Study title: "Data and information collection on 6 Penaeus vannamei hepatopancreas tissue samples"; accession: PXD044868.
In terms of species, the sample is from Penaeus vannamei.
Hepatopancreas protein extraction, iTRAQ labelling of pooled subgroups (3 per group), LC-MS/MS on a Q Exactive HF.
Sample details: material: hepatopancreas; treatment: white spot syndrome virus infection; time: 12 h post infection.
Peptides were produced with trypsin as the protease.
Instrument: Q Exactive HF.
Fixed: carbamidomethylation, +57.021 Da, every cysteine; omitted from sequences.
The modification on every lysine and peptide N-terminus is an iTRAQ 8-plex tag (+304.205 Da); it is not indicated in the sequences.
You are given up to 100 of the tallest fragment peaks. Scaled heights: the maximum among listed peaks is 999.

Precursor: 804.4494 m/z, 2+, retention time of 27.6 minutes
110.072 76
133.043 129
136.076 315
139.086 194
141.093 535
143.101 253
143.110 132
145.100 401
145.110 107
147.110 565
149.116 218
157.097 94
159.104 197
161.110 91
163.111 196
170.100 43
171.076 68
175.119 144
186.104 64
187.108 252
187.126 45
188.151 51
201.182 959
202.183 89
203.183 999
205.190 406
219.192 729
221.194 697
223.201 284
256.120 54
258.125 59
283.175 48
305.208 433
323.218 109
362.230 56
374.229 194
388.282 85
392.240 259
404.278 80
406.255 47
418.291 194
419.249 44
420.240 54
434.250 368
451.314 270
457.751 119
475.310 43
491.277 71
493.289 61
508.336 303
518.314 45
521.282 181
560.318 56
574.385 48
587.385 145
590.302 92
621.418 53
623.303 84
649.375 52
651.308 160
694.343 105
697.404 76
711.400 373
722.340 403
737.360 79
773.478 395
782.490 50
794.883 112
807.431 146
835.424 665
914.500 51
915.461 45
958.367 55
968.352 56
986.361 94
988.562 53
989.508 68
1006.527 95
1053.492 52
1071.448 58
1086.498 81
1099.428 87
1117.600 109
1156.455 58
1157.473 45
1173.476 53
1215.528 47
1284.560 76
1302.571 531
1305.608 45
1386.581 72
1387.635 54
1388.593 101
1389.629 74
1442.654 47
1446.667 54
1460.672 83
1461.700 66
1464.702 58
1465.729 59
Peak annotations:
* 133.043 = imm(C(cam))
* 187.108 = y2
* 406.255 = a1
* 434.250 = b1
* 491.277 = b2
* 623.303 = a3
* 651.308 = b3
* 694.343 = a4
* 711.400 = b8^2+
* 722.340 = b4
* 773.478 = y5
* 807.431 = a5
* 835.424 = b5
* 989.508 = b7
Best hit: EGCALPGKPA, 0.99
Monoisotopic mass: 1606.8962 Da; Cleavages seen: 7 of 9; Observed mass: 1606.884 Da; Stretches of unproven order: P6-G7, P9-A10